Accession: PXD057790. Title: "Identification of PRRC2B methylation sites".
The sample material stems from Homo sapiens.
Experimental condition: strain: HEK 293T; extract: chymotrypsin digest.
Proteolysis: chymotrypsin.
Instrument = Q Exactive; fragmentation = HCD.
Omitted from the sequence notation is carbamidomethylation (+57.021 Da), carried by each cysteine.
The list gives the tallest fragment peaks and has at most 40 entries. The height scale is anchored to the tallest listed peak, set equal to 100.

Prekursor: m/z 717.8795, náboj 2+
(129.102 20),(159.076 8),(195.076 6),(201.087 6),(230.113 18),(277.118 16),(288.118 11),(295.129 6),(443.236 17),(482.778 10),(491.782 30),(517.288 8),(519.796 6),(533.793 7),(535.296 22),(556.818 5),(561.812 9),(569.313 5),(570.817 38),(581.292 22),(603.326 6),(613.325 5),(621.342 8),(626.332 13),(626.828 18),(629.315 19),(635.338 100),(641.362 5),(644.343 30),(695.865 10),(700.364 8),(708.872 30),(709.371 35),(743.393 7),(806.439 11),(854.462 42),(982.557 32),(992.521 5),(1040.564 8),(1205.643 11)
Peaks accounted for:
y2 +EF	295.129
y5 +KSA	581.292
y7 +PK	806.439
y8 +W	992.521
y10 +GR	1205.643
y10(2+)	603.326
b2 +TQ	230.113
b4 +GR	443.236
b5 +W	629.315
b7 +PK	854.462
b8 +K	982.557
b8(2+)	491.782
b9(2+) +S	535.296
b10(2+) +A	570.817
b11(2+) +E	635.338
y2-H2O	277.118
b8-H2O(2+)	482.778
b10-H2O(2+)	561.812
b11-H2O(2+)	626.332
b11-NH3(2+)	626.828
precursor-H2O(2+)	708.872
precursor-NH3(2+)	709.371
internal-SA	159.076
internal-AE	201.087
internal-SAE	288.118
internal-PKKSAE	641.362
Sequences that fit:
#1 TQGRWPKKSAEF (near certain)
Elemental formula: C65H99N19O18
Calculated mass: 1433.7415 Da
Precursor error: +2.0 ppm
Share of listed intensity explained: 80%
Backbone bonds with an ion: 8 of 11
Protein's organism: Homo sapiens